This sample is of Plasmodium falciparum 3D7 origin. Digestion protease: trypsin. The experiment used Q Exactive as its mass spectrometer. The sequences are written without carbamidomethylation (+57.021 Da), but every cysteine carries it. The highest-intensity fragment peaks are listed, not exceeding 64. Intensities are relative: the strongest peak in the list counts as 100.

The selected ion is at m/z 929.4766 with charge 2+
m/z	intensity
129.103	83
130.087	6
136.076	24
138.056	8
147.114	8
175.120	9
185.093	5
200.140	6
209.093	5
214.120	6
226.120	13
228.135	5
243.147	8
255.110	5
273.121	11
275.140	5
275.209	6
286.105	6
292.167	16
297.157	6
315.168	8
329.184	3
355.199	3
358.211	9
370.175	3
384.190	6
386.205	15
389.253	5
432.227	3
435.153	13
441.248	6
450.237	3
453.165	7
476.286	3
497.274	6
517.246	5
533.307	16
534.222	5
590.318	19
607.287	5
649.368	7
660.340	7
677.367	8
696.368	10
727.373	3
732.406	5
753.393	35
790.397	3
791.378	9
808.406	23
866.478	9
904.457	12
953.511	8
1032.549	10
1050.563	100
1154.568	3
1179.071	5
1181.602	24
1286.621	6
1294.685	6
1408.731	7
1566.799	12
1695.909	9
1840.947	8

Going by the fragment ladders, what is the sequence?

For precursor m/z 929.4766 and charge 2+: neutral mass 1856.939 Da.

y fragments, read from the C-terminus, starting with one water and one proton (19.018):
y1 147.114: +128.096 = K
y2 275.209: +128.095 = K
y3 389.253: +114.044 = N
y4 476.286: +87.033 = S
y5 533.307: +57.021 = G
y6 696.368: +163.061 = Y
y7 753.393: +57.025 = G
y8 866.478: +113.085 = L/I
y9 953.511: +87.033 = S
y10 1050.563: +97.052 = P
y11 1181.602: +131.039 = M
y12 1294.685: +113.083 = L/I
y13 1408.731: +114.046 = N
y15 1566.799: +158.068 = a gap that may be A + S, or G + T (this step gives no order)
Step from the final y ion to the whole peptide (MH+): 291.15 = a gap that may be K + Y (this step gives no order)

b ladder, starting at 1.007 for a proton, read from the N-terminus:
b2 292.167: +291.160 = a gap that may be K + Y (this step gives no order)
b4 450.237: +158.070 = a gap that may be A + S, or G + T (this step gives no order)
b6 677.367: +227.130 = a gap that may be A + R, or L/I + N, or Q + V (this step gives no order)
b7 808.406: +131.039 = M

Result: [gap 291.160][gap 158.070]NLMPSLGYGSNKK, incomplete where a mass is shown. L = Leu or Ile.

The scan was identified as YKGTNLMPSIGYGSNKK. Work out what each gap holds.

291.160: YK, 291.158 by calculation
158.070: GT, 158.069 by calculation
Its calculated mass is 1856.945 Da, and the precursor gives 1856.939.

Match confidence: 99%
Fragment annotation: y1-H2O 129.103; y1-NH3 130.087; imm Y 136.076; y1 147.114; internal PS 185.093; internal NL-CO 200.140; internal NL 228.135; internal NK 243.147; internal GTN-H2O 255.110; internal GTN 273.121; b2-NH3 275.140; y2 275.209; b2 292.167; internal TNL 329.184; internal PSIG 355.199; internal GTNL 386.205; y3 389.253; b4-H2O 432.227; b4 450.237; y4 476.286; y5 533.307; a6 649.368; b6-NH3 660.340; b6 677.367; y6 696.368; y7 753.393; b7-H2O 790.397; b7-NH3 791.378; b7 808.406; y8 866.478; y9 953.511; y10-H2O 1032.549; y10 1050.563; y11 1181.602; y12 1294.685; y13 1408.731; y15 1566.799